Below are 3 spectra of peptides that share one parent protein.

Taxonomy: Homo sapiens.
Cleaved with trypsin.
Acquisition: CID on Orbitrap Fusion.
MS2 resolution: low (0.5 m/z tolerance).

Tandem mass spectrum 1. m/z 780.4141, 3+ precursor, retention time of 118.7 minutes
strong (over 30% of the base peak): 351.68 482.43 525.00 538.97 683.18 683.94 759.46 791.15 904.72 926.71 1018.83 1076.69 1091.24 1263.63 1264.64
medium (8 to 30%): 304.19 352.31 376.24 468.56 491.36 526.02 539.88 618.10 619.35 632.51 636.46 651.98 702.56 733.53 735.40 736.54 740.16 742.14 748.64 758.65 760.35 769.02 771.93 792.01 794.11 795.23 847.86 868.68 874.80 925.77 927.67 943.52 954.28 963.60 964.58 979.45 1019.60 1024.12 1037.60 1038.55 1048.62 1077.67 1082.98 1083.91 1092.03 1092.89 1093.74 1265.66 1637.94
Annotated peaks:
mz,ion
304.19,y2+ +ER
759.46,y6+
1037.60,y8+ +YD
1263.63,y10+ +PE
632.51,y10++
1637.94,y13+ +FNL
702.56,b2+ +[+229.1629]-K[+229.1629]D
351.68,b2++
963.60,b4+ +FN
482.43,b4++
1076.69,b5+ +L
538.97,b5++
651.98,b7++ +PE
733.53,b8++ +Y
791.15,b9++ +D
847.86,b10++ +L
904.72,b11++ +N
954.28,b12++ +V
1018.83,b13++ +E
1082.98,b14++ +E
760.35,y6+ isotope
964.58,b4+ isotope
1038.55,y8+ isotope
1077.67,b5+ isotope
1264.64,y10+ isotope
Possible peptides:
1. [+229.1629]-K[+229.1629]DFNLPEYDLNVEER (99%)

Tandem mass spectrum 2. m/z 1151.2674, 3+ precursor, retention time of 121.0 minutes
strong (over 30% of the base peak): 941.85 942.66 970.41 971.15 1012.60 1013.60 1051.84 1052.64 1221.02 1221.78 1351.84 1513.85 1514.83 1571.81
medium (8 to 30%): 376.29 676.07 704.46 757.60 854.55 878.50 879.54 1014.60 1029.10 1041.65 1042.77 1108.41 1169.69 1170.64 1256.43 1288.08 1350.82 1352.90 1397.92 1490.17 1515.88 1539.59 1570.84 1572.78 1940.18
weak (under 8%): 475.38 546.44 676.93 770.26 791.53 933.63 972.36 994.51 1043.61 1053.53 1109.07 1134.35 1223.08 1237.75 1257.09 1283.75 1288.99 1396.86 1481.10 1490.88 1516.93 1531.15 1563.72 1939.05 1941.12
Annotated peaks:
mz,ion
376.29,y1+ +K[+229.1629]
475.38,y2+ +V
546.44,y3+ +A
704.46,y5+ +SA
791.53,y6+ +S
878.50,y7+ +S
1041.65,y8+ +Y
1169.69,y9+ +Q
1396.86,y11+ +NI
941.85,y15++
1939.05,y16+ +G
970.41,y16++
1051.84,y17++ +Y
1108.41,y18++ +I
1221.02,y20++ +PQ
1256.43,y21++ +A
854.55,b7+
1012.60,b9+ +SA
1237.75,b11+ +PQ
1350.82,b12+ +I
676.07,b12++
1513.85,b13+ +Y
757.60,b13++
1570.84,b14+ +G
1288.08,b22++
994.51,b9-H2O+
879.54,y7+ isotope
1013.60,b9+ isotope
1571.81,b14+ isotope
Possible peptides:
1. [+229.1629]-GPTSGPQSAPQIYGPPQYNIQYSSSAAVK[+229.1629] (99%)

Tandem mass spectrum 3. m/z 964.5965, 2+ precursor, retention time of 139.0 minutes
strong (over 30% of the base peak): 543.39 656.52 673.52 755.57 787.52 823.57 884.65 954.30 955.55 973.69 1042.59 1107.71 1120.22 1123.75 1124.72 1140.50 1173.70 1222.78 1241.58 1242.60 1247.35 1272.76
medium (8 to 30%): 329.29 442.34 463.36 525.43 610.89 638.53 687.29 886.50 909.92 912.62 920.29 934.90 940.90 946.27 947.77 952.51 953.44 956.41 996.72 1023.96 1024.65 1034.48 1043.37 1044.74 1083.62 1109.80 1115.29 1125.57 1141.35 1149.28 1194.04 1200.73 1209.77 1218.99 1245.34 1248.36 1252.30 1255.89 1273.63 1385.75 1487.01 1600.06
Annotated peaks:
mz,ion
463.36,y2+ +SK[+229.1629]
673.52,y4+ +PI
787.52,y5+ +N
886.50,y6+ +V
973.69,y7+ +S
1044.74,y8+ +A
1173.70,y9+ +E
1272.76,y10+ +V
1385.75,y11+ +I
1487.01,y12+ +T
1600.06,y13+ +L
329.29,b1+ +[+229.1629]-V
442.34,b2+ +L
543.39,b3+ +T
656.52,b4+ +I
755.57,b5+ +V
884.65,b6+ +E
1042.59,b8+ +AS
1255.89,b10+ +VN
525.43,b3-H2O+
638.53,b4-H2O+
1024.65,b8-H2O+
1123.75,b9-H2O+
1124.72,b9-H2O+ isotope
1273.63,y10+ isotope
Possible peptides:
1. [+229.1629]-VLTIVEASVNPISK[+229.1629] (99%)

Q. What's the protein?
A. Erbin (ERBIN, Q96RT1).

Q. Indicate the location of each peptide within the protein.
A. VLTIVEASVNPISK (116-129), KDFNLPEYDLNVEER (726-740), GPTSGPQSAPQIYGPPQYNIQYSSSAAVK (960-988).

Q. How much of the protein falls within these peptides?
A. They cover 58 of 1412 residues (4%).